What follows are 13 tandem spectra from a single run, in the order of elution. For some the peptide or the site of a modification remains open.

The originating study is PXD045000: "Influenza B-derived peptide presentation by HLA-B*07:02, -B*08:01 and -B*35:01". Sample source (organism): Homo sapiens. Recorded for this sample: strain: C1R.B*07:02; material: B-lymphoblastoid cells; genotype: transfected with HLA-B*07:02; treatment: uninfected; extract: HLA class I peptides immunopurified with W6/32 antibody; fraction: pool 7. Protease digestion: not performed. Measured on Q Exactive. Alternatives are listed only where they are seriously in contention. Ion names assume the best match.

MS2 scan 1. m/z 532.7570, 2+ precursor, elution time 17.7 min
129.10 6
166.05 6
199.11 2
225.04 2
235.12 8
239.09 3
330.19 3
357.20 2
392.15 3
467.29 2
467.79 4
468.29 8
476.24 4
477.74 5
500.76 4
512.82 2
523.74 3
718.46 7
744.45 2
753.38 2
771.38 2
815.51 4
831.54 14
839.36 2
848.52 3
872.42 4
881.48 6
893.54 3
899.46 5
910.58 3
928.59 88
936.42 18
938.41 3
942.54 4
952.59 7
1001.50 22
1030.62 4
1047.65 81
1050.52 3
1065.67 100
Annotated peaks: 936.42 is y8+, 166.05 is y1+, 899.46 is b8+, 872.42 is y8-CH4SO+, 500.76 is prec-CH4SO++, 392.15 is y3+, 839.36 is y7+, 357.20 is b3+
Assignment: KPMKTSPEM(ox) (confidence 90%)
PTMs: oxidation on M9
Precursor error: -4.5 ppm
Bonds covered: 5 of 8
Protein match: Proliferation marker protein Ki-67 (MKI67, P46013)
Species: Homo sapiens
Observed mass: 1063.499 Da

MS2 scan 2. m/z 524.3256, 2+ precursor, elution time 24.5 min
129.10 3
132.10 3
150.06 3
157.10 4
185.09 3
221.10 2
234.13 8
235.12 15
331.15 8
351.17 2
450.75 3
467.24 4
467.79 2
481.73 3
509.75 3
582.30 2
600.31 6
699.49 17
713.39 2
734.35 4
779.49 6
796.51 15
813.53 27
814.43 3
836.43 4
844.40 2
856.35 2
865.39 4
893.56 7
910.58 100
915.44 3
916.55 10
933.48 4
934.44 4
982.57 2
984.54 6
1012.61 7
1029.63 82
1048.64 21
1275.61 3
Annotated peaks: 910.58 is y8+, 813.53 is y7+, 699.49 is y6+, 235.12 is b2+, 796.51 is y7-NH3+, 916.55 is b8+, 331.15 is b3-H2O+, 893.56 is y8-NH3+, 132.10 is y1+
Assignment: HPNGKRLLI (confidence 99%)
PTMs: none
Precursor error: +1.7 ppm
Bonds covered: 4 of 8
Protein match: Jouberin (AHI1, Q8N157)
Species: Homo sapiens
Observed mass: 1046.637 Da

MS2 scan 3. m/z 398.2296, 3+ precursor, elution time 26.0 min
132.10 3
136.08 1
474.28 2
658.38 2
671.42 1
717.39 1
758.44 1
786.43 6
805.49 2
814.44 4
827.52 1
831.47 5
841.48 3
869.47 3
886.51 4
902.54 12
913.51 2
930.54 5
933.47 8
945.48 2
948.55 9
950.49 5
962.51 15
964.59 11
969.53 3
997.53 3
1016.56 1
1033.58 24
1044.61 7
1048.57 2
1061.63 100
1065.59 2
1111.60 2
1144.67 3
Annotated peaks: 1061.63 is y9+, 962.51 is b8+, 964.59 is y8+, 1044.61 is y9-NH3+, 132.10 is y1+, 945.48 is b8-NH3+, 474.28 is y8-NH3++, 827.52 is y7+, 671.42 is y6+
Assignment: MPHRGRLNVL (confidence 99%)
PTMs: none
Precursor error: +0.9 ppm
Bonds covered: 6 of 9
Observed mass: 1191.667 Da

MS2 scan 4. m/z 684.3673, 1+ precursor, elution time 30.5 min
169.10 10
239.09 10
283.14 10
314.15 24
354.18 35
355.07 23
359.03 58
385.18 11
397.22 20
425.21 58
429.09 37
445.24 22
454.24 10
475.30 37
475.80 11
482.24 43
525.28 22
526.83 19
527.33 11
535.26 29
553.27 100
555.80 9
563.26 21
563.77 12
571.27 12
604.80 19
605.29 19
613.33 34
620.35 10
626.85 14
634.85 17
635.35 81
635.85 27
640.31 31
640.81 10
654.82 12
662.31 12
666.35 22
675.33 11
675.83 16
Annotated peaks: 553.27 is b8+, 425.21 is b6+, 482.24 is b7+, 354.18 is b5+, 613.33 is y8+, 535.26 is b8-H2O+, 525.28 is a8+, 666.35 is prec-H2O+, 445.24 is y6+, 397.22 is a6+, 169.10 is b2+, 283.14 is internal PAGG, 454.24 is a7+
Assignment: APAGGAGAL (confidence 80%) / PAANQAL (confidence 15%)
The evidence is split between these peptides.
Observed mass: 683.360 Da

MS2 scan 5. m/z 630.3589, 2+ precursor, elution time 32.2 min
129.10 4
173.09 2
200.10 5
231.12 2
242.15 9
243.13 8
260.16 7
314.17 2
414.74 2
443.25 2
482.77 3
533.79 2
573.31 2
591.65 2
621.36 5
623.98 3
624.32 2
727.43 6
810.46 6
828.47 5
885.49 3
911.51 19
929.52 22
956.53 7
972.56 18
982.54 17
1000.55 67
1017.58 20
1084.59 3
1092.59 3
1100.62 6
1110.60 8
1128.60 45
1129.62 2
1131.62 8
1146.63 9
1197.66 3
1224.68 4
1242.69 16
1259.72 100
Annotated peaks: 1000.55 is b9+, 1128.60 is b10+, 929.52 is b8+, 911.51 is b8-H2O+, 972.56 is a9+, 982.54 is b9-H2O+, 242.15 is y2-H2O+, 243.13 is y2-NH3+, 1131.62 is y10+, 1110.60 is b10-H2O+, 260.16 is y2+, 727.43 is b6+, 810.46 is b7-H2O+, 1100.62 is a10+, 200.10 is internal AQ, 828.47 is b7+, 621.36 is prec-H2O++, 314.17 is y3-NH3+, 414.74 is b7++, 173.09 is internal TA
Assignment: KPRTPFTTAQL (confidence 99%)
PTMs: none
Precursor error: -0.1 ppm
Bonds covered: 6 of 10
Protein match: Homeobox protein MSX-1 (MSX1, P28360)
Species: Homo sapiens
Observed mass: 1258.703 Da

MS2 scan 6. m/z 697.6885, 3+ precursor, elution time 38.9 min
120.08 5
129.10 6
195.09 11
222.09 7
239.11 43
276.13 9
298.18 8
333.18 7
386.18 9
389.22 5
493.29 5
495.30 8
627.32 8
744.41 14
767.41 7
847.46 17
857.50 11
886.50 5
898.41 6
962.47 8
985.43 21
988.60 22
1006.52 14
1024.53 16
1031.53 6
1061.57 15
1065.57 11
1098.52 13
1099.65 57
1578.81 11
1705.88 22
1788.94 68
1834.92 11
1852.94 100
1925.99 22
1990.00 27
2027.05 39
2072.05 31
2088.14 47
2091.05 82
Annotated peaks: 1852.94 is y14+, 2091.05 is prec+, 1788.94 is y14-CH4SO+, 239.11 is b2+, 1990.00 is y15+, 1705.88 is y13+, 1925.99 is y15-CH4SO+, 847.46 is y6+, 1834.92 is y14-H2O+, 386.18 is b3+, 627.32 is b5+, 962.47 is y7+, 129.10 is y1-H2O+, 389.22 is internal FQL, 120.08 is Imm-F
Assignment: THFQLVQM(ox)KDFRFSYK (confidence 90%)
PTMs: oxidation on M8
Precursor error: +1.4 ppm
Bonds covered: 6 of 15
Protein match: Golgi apparatus protein 1 (GLG1, Q92896)
Species: Homo sapiens
Observed mass: 2090.044 Da

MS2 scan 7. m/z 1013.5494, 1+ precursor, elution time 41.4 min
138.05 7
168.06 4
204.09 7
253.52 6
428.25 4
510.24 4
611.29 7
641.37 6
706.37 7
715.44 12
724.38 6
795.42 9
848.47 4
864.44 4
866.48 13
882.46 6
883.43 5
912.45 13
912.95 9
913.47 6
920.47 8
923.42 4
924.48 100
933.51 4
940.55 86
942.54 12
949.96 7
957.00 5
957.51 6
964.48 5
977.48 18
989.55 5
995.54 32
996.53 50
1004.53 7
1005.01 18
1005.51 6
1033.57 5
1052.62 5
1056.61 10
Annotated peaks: 996.53 is prec-NH3+, 995.54 is prec-H2O+, 866.48 is y8+, 795.42 is b7+, 611.29 is b5+, 706.37 is b6-H2O+, 724.38 is b6+, 641.37 is y6+, 882.46 is b8+, 864.44 is b8-H2O+, 510.24 is b4+, 848.47 is y8-H2O+
Assignment: FPQHTIASL (confidence 90%)
PTMs: none
Precursor error: +7.8 ppm
Bonds covered: 7 of 8
Observed mass: 1012.542 Da

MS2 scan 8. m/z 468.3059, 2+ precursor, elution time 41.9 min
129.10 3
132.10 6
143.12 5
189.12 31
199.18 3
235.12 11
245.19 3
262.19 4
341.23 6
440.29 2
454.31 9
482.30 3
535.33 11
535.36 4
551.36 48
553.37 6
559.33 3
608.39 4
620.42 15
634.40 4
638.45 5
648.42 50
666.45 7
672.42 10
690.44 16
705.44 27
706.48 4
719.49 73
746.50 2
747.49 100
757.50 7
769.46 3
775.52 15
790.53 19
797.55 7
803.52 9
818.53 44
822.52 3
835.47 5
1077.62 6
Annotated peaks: 747.49 is b7+, 719.49 is a7+, 648.42 is b6+, 551.36 is b5+, 818.53 is b8+, 189.12 is y2+, 790.53 is a8+, 620.42 is a6+, 454.31 is b4+, 341.23 is b3+, 482.30 is y5+, 822.52 is y8+
Assignment: IARIPPVAV (confidence 99%)
PTMs: none
Precursor error: +0.9 ppm
Bonds covered: 7 of 8
Protein match: Chromodomain-helicase-DNA-binding protein 4 (CHD4, Q14839)
Species: Homo sapiens
Observed mass: 934.597 Da

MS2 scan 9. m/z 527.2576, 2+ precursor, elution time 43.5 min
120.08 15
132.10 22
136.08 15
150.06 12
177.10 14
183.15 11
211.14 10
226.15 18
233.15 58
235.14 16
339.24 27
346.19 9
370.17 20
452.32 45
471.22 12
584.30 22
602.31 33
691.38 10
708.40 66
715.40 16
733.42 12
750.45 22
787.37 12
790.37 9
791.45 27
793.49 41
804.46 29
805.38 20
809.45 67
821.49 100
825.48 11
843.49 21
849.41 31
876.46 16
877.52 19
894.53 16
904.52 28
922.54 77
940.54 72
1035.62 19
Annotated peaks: 849.41 is y7+, 805.38 is b7+, 177.10 is a2+, 150.06 is y1+, 787.37 is b7-H2O+
Assignment: GFDERVTVM (confidence 90%)
PTMs: none
Precursor error: +4.3 ppm
Bonds covered: 3 of 8
Protein match: DNA-dependent protein kinase catalytic subunit (PRKDC, P78527)
Species: Homo sapiens
Observed mass: 1052.501 Da
Probably co-isolated: LPKIPSNATL (2+, m/z 527.32): 132.10 is y1+, 211.14 is b2+, 233.15 is y2+, 339.24 is b3+, 452.32 is b4+, 602.31 is y6+, 715.40 is y7+, 750.45 is b7+, 821.49 is b8+, 843.49 is y8+, 922.54 is b9+, 940.54 is y9+

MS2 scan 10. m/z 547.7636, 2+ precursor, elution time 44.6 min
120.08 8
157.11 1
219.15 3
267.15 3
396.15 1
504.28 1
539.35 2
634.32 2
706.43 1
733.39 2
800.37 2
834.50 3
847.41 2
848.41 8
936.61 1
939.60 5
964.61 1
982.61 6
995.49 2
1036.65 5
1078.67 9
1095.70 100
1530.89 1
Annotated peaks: 120.08 is Imm-F, 267.15 is a2+, 800.37 is y7+
Assignment: FFEEHISSV (confidence 60%) / none of these (confidence 40%)
Observed mass: 1093.513 Da

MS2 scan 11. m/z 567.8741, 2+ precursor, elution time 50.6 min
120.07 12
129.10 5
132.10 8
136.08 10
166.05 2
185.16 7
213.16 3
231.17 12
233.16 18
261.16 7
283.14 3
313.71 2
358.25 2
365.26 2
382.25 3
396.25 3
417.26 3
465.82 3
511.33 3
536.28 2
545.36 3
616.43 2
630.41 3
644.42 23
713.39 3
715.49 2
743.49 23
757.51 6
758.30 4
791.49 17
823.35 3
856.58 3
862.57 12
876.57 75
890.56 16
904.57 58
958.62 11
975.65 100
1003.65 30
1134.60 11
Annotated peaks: 975.65 is a8+, 876.57 is a7+, 904.57 is b7+, 1003.65 is b8+, 644.42 is b5+, 233.16 is a2+, 791.49 is b6+, 231.17 is y2+, 132.10 is y1+, 261.16 is b2+, 417.26 is b3+, 213.16 is y2-H2O+, 396.25 is b6++, 545.36 is b4+, 616.43 is a5+, 313.71 is b5-H2O++
Assignment: FIRKVFLVL (confidence 99%)
PTMs: none
Precursor error: +1.0 ppm
Bonds covered: 7 of 8
Protein match: Protein lifeguard 1 (GRINA, Q7Z429)
Species: Homo sapiens
Observed mass: 1133.734 Da

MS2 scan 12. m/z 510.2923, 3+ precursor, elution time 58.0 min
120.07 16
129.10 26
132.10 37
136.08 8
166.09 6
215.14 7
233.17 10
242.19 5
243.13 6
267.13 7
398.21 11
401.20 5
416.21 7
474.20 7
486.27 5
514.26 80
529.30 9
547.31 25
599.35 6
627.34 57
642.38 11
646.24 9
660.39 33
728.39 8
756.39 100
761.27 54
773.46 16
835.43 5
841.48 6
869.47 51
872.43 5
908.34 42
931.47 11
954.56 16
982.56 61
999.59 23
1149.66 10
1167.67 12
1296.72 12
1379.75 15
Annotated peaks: 756.39 is b6+, 514.26 is b4+, 982.56 is b8+, 627.34 is b5+, 869.47 is b7+, 132.10 is y1+, 660.39 is y6+, 547.31 is y5+, 954.56 is a8+, 1379.75 is b12-H2O+, 1296.72 is b11+, 1167.67 is b10+, 642.38 is y6-H2O+, 1149.66 is b10-H2O+, 529.30 is y5-H2O+, 728.39 is a6+, 215.14 is y2-H2O+, 416.21 is internal KGET, 599.35 is a5+, 841.48 is a7+, 243.13 is internal LE, 242.19 is internal LK, 486.27 is a4+, 401.20 is y4-H2O+
Assignment: DRLEIELLKGETI (confidence 99%)
PTMs: none
Precursor error: +2.8 ppm
Bonds covered: 8 of 12
Protein match: Vascular cell adhesion protein 1 (VCAM1, P19320)
Species: Homo sapiens
Observed mass: 1527.855 Da

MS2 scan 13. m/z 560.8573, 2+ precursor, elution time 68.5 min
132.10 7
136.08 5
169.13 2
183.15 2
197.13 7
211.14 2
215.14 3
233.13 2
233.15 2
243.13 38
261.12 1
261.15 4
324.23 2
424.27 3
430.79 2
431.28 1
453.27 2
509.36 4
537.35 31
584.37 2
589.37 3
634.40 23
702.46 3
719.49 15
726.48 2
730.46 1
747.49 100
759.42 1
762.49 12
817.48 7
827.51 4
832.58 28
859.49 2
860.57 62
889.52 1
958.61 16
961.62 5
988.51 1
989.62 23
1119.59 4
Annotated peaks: 747.49 is b7+, 860.57 is b8+, 243.13 is y2-H2O+, 537.35 is b5+, 832.58 is a8+, 634.40 is b6+, 989.62 is b9+, 719.49 is a7+, 132.10 is y1+, 961.62 is a9+, 509.36 is a5+, 261.15 is y2+, 424.27 is b4+, 584.37 is y5+, 453.27 is internal PLLE, 324.23 is internal LPL, 211.14 is internal LP, 183.15 is internal LP-CO, 430.79 is b8++, 730.46 is b7-NH3+
Assignment: RPAVLPLLEL (confidence 99%)
PTMs: none
Precursor error: -1.4 ppm
Bonds covered: 6 of 9
Protein match: Induced myeloid leukemia cell differentiation protein Mcl-1 (MCL1, Q07820)
Species: Homo sapiens
Observed mass: 1119.700 Da